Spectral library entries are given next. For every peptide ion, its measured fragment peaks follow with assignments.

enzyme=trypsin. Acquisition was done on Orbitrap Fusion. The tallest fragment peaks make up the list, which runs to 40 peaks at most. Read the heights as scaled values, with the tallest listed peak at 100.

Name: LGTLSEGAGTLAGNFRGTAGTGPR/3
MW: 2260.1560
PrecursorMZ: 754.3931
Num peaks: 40
173.453 7
187.143 4
234.144 4
254.149 11 b3-H2O
270.144 6
272.160 13 b3
339.238 7
343.199 5 int AGTL
367.235 4 b4-H2O
372.224 15
557.292 5
570.312 6
570.814 16
589.329 5
595.802 7 y12^2
631.322 7 y13^2
687.865 7 y14^2
691.688 7
704.357 8
711.356 4
718.352 4
718.697 4
738.388 7 y15^2
744.880 4
745.380 6
748.386 7 p-H2O^3
766.899 37 y16^2
802.417 15 y17^2
830.928 71 y18^2
886.446 5 y19-H2O^2
895.449 39 y19^2
929.956 7 y20-H2O^2
938.965 100 y20^2
950.492 9
995.512 12
1065.520 13
1074.538 4 y23^2
1164.585 5
1263.663 4
1378.682 6
Match probability: 99%